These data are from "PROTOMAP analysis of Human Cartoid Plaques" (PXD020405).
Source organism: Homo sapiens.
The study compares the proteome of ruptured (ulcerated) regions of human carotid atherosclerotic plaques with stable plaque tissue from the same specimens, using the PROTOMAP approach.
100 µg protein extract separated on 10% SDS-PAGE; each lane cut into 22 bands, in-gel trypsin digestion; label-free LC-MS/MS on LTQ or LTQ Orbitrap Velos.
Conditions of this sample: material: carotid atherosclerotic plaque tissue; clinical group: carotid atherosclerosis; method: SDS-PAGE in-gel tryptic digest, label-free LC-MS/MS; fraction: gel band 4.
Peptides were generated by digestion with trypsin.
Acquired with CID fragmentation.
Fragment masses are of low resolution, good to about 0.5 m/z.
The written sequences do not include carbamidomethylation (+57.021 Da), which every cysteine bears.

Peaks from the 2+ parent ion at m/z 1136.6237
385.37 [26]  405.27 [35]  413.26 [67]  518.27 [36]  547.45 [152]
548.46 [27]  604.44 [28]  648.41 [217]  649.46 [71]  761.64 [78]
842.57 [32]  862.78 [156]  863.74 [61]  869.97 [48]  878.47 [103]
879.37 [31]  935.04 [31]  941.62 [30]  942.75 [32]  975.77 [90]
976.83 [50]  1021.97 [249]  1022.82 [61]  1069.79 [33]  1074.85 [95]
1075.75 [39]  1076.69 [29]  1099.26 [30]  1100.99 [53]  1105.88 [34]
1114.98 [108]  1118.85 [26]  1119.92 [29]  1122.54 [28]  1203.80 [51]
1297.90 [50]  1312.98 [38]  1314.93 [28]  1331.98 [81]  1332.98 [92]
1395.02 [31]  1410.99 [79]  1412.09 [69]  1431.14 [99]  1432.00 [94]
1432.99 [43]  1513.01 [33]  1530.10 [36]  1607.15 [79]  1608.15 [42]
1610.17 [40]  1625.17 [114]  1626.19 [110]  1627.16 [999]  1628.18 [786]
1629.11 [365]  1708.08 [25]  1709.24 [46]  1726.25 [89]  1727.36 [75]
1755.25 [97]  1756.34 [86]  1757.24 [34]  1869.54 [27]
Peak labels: {"b3": 405.27, "y4": 547.45, "y4 iso1": 548.46, "y5": 648.41, "y5 iso1": 649.46, "y6": 761.64, "b7": 842.57, "y7": 862.78, "y7 iso1": 863.74, "y15^2": 878.47, "b8": 941.62, "y8": 975.77, "y8 iso1": 976.83, "b9": 1069.79, "y9": 1074.85, "y9 iso1": 1075.75, "y10": 1203.80, "b11": 1297.90, "y11-NH3": 1314.93, "y11": 1331.98, "b12": 1410.99, "b12 iso1": 1412.09, "y12": 1431.14, "y12 iso1": 1432.00, "y13-NH3": 1513.01, "y13": 1530.10, "b14-H2O": 1607.15, "y14-NH3": 1610.17, "b14": 1625.17, "b14 iso1": 1626.19, "y14": 1627.16, "y14 iso1": 1628.18, "b15-H2O": 1708.08, "b15-NH3": 1709.24, "b15": 1726.25, "b15 iso1": 1727.36, "y15": 1755.25, "y15 iso1": 1756.34}
Top candidate: TE(me)CIKPVVQEVLTITPFQR
Confidence in the match: strong, 85%
Alternative assignments: other, very weak, 15%
Modified residues: methylation on E2
Bond coverage: 13 of 18
Protein match: Complement component C6 (C6, P13671)
Residues: 702-720
Measured neutral mass: 2271.233 Da